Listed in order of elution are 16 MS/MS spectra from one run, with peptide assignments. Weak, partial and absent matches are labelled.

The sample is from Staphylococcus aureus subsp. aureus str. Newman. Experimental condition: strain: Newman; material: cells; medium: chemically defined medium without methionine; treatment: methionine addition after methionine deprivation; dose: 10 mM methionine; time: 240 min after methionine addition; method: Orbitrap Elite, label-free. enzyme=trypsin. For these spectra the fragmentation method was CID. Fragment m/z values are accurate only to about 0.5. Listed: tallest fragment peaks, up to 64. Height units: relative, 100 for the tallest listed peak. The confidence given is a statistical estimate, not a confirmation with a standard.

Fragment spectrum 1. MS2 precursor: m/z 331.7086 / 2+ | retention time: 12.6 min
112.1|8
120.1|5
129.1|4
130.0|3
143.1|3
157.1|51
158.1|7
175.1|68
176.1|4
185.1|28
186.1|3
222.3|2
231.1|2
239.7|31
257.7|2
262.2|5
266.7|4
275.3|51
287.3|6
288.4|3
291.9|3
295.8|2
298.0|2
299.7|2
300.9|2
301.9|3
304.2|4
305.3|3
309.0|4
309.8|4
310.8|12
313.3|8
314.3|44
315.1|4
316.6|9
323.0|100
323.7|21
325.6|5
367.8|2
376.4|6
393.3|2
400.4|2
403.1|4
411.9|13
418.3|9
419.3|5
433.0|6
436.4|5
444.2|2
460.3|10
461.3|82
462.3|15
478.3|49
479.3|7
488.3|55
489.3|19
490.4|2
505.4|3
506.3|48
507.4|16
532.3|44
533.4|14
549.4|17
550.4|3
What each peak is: nothing assigned
Ranked matches: no confident match

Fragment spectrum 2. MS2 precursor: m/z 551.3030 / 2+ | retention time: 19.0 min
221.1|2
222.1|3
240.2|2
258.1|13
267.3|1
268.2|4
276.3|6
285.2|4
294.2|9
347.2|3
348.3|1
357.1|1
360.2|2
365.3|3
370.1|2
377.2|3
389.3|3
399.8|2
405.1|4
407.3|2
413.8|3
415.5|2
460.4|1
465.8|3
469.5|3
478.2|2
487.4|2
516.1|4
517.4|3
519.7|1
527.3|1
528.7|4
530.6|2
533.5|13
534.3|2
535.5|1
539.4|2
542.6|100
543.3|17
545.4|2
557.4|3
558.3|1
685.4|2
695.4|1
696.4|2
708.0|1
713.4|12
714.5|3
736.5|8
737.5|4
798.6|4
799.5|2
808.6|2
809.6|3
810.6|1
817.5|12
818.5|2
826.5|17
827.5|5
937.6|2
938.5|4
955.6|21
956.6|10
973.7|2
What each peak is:
ion	m/z
y2 +EK	276.3
y3 +L	389.3
y5 +PA	557.4
y7 +PY	817.5
b2 +QR	285.2
b4 +PY	545.4
b6 +PA	713.4
b7 +L	826.5
b8 +E	955.6
y2-H2O	258.1
b2-NH3	268.2
b3-NH3	365.3
b6-NH3	696.4
b7-H2O	808.6
b8-H2O	937.6
b8-NH3	938.5
a4	517.4
prec-H2O²⁺	542.6
b6 13C	714.5
y7 13C	818.5
b7 13C	827.5
Ranked matches:
#1 QRPYPALEK (0.90)

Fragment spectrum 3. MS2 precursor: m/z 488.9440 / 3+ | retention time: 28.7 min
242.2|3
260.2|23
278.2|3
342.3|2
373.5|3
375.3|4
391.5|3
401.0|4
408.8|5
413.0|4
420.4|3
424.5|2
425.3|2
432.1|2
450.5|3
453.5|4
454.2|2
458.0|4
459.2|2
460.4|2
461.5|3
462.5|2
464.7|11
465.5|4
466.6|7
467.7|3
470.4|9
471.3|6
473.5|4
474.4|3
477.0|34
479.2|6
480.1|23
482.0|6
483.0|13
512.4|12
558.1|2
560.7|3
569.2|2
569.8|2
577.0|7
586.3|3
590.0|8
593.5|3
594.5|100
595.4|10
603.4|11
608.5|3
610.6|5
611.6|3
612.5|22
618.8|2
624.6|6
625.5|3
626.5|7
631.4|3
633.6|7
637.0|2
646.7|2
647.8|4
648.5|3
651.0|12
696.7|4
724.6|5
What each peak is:
ion	m/z
y2 +IK	260.2
y3 +D	375.3
y8²⁺	477.0
y11²⁺ +AEA	612.5
b6	626.5
b11-H2O²⁺	594.5
b12-H2O²⁺	651.0
y4 or y9²⁺	512.4
b11²⁺ or y11-H2O²⁺	603.4
prec-H2O³⁺	483.0
Ranked matches:
#1 QIAEALKAQHDIK (0.40)

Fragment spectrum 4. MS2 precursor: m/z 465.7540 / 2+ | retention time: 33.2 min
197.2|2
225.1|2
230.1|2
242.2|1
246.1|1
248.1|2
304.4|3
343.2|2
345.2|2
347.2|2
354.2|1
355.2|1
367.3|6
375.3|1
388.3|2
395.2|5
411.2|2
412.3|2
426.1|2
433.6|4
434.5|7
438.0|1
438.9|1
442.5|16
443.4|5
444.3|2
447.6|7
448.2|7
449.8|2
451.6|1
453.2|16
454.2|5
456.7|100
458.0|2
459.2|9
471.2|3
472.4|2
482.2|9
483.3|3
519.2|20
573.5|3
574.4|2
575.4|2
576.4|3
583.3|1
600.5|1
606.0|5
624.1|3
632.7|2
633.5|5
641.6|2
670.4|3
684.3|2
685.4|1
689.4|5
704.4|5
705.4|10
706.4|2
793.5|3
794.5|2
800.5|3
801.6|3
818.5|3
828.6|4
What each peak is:
ion	m/z
y3 +TAR	347.2
y5 +GD	519.2
y7 +GL	689.4
b4	412.3
b2-NH3	225.1
b4-NH3	395.2
prec-H2O²⁺	456.7
Ranked matches:
#1 QLGLGDTAR (0.60)

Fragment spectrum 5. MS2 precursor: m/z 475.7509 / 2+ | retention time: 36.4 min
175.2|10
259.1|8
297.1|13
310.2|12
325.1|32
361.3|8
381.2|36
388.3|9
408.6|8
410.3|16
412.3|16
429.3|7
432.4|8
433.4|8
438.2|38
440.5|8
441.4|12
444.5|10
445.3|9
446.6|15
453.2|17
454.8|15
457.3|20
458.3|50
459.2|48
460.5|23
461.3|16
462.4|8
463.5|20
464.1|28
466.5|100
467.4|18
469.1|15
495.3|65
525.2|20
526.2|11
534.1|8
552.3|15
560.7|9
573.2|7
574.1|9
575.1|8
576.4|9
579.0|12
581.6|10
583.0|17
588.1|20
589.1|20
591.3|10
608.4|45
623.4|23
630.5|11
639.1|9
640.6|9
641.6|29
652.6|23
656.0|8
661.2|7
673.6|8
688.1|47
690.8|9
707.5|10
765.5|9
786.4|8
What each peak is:
ion	m/z
y2 +YK	310.2
y3 +A	381.2
y4 +N	495.3
y5 +L	608.4
y6 +V	707.5
b3-H2O	325.1
b4-H2O	438.2
b5-H2O	552.3
b6-H2O	623.4
b7-H2O	786.4
prec-H2O²⁺	466.5
Ranked matches:
#1 ENVLNAYK (0.90)

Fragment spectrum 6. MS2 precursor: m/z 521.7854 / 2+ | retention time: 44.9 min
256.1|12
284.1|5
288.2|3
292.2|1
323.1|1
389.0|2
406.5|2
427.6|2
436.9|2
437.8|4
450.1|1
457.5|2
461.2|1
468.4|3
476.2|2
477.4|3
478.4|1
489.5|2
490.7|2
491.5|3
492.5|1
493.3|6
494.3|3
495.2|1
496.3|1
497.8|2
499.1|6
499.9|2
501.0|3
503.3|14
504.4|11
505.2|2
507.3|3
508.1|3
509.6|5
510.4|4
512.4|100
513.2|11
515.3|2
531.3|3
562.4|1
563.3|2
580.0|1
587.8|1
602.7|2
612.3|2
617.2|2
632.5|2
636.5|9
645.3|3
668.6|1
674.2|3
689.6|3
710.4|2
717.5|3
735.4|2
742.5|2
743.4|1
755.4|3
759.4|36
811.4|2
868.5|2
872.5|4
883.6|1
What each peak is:
ion	m/z
y2 +LR	288.2
y6	645.3
y7 +N	759.4
y8 +L	872.5
b3 +AVL	284.1
b8	755.4
a3	256.1
prec-H2O²⁺	512.4
Ranked matches:
#1 AVLNGADNLR (0.35)

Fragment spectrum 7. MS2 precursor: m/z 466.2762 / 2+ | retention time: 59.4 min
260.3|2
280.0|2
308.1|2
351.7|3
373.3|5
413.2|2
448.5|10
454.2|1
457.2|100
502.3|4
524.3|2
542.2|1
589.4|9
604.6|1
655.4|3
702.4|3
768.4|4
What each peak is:
ion	m/z
y2 +LK	260.3
y3 +I	373.3
y4 +E	502.3
y5 +S	589.4
y6 +L	702.4
y6²⁺	351.7
b4-NH3	413.2
b6-NH3	655.4
b7-NH3	768.4
prec-H2O²⁺	457.2
Ranked matches:
#1 QTLSEILK (0.98)

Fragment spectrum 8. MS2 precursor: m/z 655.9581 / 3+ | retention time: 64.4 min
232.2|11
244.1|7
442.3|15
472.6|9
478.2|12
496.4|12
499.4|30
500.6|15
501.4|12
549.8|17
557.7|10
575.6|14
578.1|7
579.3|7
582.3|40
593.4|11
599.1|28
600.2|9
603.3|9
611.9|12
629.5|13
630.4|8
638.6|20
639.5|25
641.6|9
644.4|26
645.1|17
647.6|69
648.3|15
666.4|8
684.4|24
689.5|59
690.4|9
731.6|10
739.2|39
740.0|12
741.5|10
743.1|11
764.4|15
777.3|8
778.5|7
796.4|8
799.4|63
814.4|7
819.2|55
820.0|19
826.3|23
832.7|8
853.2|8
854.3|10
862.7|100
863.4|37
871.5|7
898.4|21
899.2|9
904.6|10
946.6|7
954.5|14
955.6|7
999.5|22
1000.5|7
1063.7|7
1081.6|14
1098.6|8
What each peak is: nothing assigned
Ranked matches: none found

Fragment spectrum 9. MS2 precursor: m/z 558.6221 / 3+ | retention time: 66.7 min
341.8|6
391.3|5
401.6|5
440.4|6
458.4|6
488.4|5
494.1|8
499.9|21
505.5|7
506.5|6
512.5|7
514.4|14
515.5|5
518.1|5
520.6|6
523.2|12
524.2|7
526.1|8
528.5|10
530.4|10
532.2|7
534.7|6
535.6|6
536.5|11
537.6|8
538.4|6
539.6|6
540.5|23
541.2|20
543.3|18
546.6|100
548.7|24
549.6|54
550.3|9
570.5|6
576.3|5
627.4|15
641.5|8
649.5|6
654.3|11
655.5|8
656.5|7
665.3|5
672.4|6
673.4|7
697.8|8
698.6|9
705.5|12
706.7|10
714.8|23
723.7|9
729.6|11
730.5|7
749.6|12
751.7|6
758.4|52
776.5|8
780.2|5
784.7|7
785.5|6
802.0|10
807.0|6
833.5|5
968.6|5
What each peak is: nothing assigned
Ranked matches: unknown

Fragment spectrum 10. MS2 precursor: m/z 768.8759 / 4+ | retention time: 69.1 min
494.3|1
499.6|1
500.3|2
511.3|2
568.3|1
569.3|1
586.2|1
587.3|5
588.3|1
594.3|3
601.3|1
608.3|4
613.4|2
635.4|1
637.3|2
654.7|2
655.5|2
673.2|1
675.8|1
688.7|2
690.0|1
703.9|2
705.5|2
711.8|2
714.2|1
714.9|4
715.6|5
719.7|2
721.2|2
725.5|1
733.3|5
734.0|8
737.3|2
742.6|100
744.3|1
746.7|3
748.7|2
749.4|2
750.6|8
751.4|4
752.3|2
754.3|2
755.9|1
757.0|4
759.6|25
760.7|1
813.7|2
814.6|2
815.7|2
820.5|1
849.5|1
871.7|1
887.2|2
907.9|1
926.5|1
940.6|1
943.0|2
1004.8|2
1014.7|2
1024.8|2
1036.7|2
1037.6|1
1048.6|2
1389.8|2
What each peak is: nothing assigned
Ranked matches: no confident match

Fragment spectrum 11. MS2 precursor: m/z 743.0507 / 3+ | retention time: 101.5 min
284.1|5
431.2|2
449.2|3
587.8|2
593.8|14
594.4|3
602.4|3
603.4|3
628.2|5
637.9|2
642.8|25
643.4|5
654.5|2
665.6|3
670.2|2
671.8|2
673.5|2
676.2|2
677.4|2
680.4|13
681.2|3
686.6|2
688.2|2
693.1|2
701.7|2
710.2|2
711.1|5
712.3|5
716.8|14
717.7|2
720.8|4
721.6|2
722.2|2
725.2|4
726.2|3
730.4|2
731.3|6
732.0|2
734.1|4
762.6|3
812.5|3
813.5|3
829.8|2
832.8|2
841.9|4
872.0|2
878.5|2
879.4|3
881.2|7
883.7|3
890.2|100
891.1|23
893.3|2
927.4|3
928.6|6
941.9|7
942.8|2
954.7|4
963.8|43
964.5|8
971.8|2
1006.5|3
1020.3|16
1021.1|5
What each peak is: nothing assigned
Ranked matches: no peptide assigned

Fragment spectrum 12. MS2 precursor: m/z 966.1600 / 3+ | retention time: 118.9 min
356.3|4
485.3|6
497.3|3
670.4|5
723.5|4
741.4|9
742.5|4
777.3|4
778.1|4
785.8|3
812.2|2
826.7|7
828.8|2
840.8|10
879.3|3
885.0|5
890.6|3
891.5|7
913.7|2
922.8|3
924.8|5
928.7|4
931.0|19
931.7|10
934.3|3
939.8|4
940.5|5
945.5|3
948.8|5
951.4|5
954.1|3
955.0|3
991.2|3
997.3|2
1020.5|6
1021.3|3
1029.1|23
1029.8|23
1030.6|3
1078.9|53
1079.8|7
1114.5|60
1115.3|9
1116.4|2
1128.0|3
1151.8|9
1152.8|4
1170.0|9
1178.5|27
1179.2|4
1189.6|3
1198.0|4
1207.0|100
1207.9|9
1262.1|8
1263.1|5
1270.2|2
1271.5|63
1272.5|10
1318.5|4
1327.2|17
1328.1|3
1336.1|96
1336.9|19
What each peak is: nothing assigned
Ranked matches: unknown

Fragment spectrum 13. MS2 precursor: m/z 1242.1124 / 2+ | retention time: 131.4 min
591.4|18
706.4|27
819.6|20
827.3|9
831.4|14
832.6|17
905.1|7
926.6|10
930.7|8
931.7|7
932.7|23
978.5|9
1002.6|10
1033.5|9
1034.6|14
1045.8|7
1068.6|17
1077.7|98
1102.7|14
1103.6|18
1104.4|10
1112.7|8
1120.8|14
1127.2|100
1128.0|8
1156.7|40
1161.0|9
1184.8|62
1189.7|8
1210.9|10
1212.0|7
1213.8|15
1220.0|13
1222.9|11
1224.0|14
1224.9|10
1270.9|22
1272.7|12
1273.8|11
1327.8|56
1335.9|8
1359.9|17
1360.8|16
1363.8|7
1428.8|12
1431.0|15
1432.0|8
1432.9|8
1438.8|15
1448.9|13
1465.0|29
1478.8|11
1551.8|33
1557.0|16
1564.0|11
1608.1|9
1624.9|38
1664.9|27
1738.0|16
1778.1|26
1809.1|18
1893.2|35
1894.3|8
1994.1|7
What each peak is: nothing assigned
Ranked matches: not identified

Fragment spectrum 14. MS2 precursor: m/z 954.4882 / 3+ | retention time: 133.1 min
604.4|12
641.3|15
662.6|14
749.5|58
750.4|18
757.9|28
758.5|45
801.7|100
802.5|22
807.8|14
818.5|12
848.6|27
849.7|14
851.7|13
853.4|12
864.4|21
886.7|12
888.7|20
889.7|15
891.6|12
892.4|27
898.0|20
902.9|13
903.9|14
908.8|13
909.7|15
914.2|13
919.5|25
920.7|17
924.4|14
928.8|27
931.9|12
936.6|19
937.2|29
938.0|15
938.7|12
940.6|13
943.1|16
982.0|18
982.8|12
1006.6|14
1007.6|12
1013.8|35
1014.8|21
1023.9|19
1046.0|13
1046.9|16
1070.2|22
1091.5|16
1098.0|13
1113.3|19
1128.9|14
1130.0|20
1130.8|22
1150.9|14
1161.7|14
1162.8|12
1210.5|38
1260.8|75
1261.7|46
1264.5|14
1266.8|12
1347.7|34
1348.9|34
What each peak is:
ion	m/z
y7	662.6
y8 +S	749.5
y9 +V	848.6
y15²⁺	757.9
y16²⁺ +S	801.7
y18²⁺ +AV	886.7
b11	1161.7
b12 +V	1260.8
b13 +S	1347.7
y8 13C	750.4
y9 13C	849.7
b11 13C	1162.8
b12 13C	1261.7
Ranked matches:
#1 FLIGIGQTEMAVSPVNQDIVSMGANAAK (0.80)

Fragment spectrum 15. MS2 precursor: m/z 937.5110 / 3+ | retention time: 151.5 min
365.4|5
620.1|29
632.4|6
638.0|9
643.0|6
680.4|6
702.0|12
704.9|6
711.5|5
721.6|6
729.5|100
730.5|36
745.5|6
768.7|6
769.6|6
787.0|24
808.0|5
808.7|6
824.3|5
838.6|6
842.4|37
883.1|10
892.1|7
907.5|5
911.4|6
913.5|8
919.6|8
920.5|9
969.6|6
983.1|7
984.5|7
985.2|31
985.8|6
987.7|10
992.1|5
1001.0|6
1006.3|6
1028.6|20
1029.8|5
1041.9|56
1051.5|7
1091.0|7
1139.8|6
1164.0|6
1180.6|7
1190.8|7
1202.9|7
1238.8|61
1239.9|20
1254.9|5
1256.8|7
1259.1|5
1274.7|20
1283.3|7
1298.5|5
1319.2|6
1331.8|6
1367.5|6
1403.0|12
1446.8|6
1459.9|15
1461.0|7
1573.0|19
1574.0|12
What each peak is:
ion	m/z
y15²⁺	768.7
b5	632.4
b11	1274.7
b11²⁺	638.0
b12 +G	1331.8
b13 +A	1403.0
b13²⁺	702.0
b14 +G	1459.9
b15 +L	1573.0
b15²⁺	787.0
b17²⁺ +PL	892.1
b18²⁺ +W	985.2
b19²⁺ +L	1041.9
y7-NH3	711.5
b11-H2O	1256.8
b14-H2O²⁺	721.6
b17-H2O²⁺	883.1
b15 13C	1574.0
Ranked matches:
#1 ELELFTNSQLVGAGLPLWLPNGATIR at M+1 (0.35)

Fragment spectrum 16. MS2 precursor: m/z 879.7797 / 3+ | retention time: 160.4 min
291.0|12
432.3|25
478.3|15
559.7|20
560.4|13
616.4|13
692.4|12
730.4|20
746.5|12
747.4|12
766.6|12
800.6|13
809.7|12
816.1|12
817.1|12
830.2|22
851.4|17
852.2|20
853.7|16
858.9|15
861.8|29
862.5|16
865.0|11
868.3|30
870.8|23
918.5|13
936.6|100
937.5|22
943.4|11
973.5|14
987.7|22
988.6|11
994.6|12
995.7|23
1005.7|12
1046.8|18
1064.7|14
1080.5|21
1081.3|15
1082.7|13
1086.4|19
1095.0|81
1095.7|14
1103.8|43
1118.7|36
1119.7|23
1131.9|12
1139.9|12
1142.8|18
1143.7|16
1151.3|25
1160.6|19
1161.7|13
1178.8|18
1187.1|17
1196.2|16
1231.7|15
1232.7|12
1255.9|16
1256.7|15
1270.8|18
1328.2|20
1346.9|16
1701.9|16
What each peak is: nothing assigned
Ranked matches: not identified